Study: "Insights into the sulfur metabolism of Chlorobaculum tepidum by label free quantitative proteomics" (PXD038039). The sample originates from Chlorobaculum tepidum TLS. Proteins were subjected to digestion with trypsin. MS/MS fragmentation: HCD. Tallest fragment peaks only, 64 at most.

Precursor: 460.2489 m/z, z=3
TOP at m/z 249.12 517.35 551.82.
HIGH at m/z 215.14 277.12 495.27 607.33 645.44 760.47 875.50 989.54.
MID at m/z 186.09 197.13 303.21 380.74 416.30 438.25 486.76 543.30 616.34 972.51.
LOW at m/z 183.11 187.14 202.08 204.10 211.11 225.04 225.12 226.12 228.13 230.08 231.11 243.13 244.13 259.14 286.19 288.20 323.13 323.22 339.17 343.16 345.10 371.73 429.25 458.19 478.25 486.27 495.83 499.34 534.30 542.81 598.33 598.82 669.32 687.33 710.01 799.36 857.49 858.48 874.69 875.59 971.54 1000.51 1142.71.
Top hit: FELNDDKTIKR
Assignment confidence: confident
Precursor mass error: -0.3 ppm
Share of listed intensity explained: 87%
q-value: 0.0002
Protein: Zeta-carotene desaturase (CT1414, Q8KCK1)
Species: Chlorobaculum tepidum
Neutral mass: 1377.725 Da
Identified fragments:
249.12  a(2)
551.82  y(9)^2
517.35  y(4)
495.27  y(8)^2
875.50  y(7)
607.33  y(10)-18^2
645.44  y(5)
989.54  y(8)
277.12  b(2)
760.47  y(6)
215.14  internal TI
380.74  y(6)^2
416.30  y(3)
486.76  y(8)-17^2
616.34  y(10)^2
438.25  y(7)^2
303.21  y(2)
543.30  y(9)-17^2
197.13  internal TI-18
972.51  y(8)-17
323.22  y(5)^2
542.81  y(9)-18^2
230.08  internal ND
228.13  internal LN
243.13  internal EL
225.12  internal EL-18
244.13  internal DK
858.48  y(7)-17
343.16  internal LND
499.34  y(4)-18
857.49  y(7)-18
486.27  y(8)-18^2
458.19  internal LNDD
286.19  y(2)-17
971.54  y(8)-18
187.14  internal TI-28
371.73  y(6)-18^2
345.10  internal NDD
429.25  y(7)-18^2
202.08  internal ND-28